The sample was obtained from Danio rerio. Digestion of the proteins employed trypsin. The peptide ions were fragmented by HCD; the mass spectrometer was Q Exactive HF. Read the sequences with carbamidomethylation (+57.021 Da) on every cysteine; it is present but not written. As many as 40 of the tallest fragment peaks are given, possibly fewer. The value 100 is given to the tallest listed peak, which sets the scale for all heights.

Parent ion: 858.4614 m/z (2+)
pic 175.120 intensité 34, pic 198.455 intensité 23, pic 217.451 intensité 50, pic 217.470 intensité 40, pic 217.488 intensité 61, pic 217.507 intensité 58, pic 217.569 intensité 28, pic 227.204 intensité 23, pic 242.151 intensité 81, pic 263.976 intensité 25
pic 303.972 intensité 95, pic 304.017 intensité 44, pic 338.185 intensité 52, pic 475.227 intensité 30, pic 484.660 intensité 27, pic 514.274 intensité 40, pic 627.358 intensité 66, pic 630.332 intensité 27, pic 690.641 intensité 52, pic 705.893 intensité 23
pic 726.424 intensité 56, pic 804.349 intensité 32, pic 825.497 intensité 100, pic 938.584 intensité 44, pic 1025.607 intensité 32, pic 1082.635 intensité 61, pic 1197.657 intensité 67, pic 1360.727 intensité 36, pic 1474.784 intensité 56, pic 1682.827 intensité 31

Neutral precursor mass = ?
1714.908 Da, the result of (m/z minus 1.00728) times 2.

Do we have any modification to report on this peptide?
No, none to report.

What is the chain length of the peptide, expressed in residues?
15 residues long.

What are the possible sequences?
LQNYDGSIVVIQNPR, 0.99

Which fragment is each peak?
y1 = 175.120, b2 = 242.151, b3-H2O = 338.185, y4 = 514.274, y5 = 627.358, y6 = 726.424, y7 = 825.497, y8 = 938.584, y9 = 1025.607, y10 = 1082.635, y11 = 1197.657, y12 = 1360.727, y13 = 1474.784

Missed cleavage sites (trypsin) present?
None.